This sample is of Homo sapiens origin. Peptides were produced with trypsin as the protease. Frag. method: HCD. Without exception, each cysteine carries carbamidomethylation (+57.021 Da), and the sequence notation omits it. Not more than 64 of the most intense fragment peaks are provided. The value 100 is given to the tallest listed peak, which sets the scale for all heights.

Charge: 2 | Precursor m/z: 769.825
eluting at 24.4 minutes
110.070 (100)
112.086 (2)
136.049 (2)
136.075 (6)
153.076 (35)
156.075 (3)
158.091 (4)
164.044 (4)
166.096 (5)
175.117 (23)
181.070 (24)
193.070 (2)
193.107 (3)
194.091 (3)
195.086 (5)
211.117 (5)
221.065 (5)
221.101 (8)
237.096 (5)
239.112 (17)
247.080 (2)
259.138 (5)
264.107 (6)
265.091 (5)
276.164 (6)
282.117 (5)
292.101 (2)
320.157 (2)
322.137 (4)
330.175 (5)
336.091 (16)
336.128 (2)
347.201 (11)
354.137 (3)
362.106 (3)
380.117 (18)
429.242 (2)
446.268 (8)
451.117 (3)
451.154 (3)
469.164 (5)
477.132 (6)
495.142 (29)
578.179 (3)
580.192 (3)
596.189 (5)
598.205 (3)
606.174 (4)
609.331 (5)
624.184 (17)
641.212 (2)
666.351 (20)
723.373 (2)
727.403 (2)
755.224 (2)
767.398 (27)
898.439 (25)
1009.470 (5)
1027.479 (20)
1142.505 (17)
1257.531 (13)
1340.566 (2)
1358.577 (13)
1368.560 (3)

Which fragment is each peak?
{"175.117": "y1", "276.164": "y2", "347.201": "y3", "446.268": "y4", "609.331": "y5", "666.351": "y6", "767.398": "y7", "898.439": "y8", "1027.479": "y9", "1142.505": "y10", "1257.531": "y11", "1358.577": "y12", "181.070": "b1", "282.117": "b2", "641.212": "b5", "158.091": "y1-NH3", "259.138": "y2-NH3", "330.175": "y3-NH3", "429.242": "y4-NH3", "1009.470": "y9-H2O", "1340.566": "y12-H2O", "264.107": "b2-H2O", "153.076": "a1", "320.157": "internal GYV", "322.137": "internal TGY", "110.070": "imm. H", "112.086": "imm. R-NH3", "136.075": "imm. Y"}

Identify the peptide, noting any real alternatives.
  [+43.0058]-HTDDEMTGYVATR | 99%

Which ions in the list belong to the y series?
y1, y2, y3, y4, y5, y6, y7, y8, y9, y10, y11 and y12.

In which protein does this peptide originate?
Mitogen-activated protein kinase 14 (MAPK14, Q16539), residues 174 to 186.